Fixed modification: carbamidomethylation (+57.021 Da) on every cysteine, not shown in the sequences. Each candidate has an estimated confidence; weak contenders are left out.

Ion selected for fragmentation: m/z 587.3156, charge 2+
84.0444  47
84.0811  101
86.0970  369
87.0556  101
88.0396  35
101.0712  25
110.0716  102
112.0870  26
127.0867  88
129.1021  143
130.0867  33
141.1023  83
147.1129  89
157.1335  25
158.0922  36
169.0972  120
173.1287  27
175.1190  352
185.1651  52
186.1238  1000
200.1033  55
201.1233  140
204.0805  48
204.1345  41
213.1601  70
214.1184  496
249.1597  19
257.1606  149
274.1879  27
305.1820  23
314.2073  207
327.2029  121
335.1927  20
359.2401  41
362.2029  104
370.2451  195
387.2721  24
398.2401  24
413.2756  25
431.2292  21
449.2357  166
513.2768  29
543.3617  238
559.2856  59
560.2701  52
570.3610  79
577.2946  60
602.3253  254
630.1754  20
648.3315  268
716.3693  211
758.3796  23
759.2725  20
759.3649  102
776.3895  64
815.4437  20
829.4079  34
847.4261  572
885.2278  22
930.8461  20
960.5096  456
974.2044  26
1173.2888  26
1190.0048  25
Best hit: NVIAQAQSGTGK, high
Modified residues: none
Formula: C48H84N16O18
Monoisotopic mass: 1172.6149 Da
Error: +1.4 ppm
Bond coverage: 10 of 11
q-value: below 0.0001
Protein's organism: Schistosoma mansoni
Observed mass: 1172.617 Da
Stretches of unproven order: N1-V2
Peak annotations: 84.0444 is imm(Q-NH3), 84.0811 is imm(K-NH3), 86.0970 is imm(L/I), 87.0556 is a1, 101.0712 is imm(Q), 129.1021 is y1-H2O, 130.0867 is y1-NH3, 147.1129 is y1, 185.1651 is internal-VI-CO, 186.1238 is a2, 200.1033 is internal-AQ, 204.1345 is y2, 213.1601 is internal-VI, 214.1184 is b2, 305.1820 is y3, 327.2029 is b3, 362.2029 is y4, 370.2451 is a4, 398.2401 is b4, 431.2292 is y5-H2O, 449.2357 is y5, 559.2856 is y6-H2O, 560.2701 is y6-NH3, 577.2946 is y6, 648.3315 is y7, 758.3796 is y8-H2O, 759.3649 is y8-NH3, 776.3895 is y8, 847.4261 is y9, 960.5096 is y10

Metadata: The material is from Schistosoma mansoni. Experimental condition: material: esophageal fragment; time: adult, 45 days after mouse infection. Enzyme: trypsin.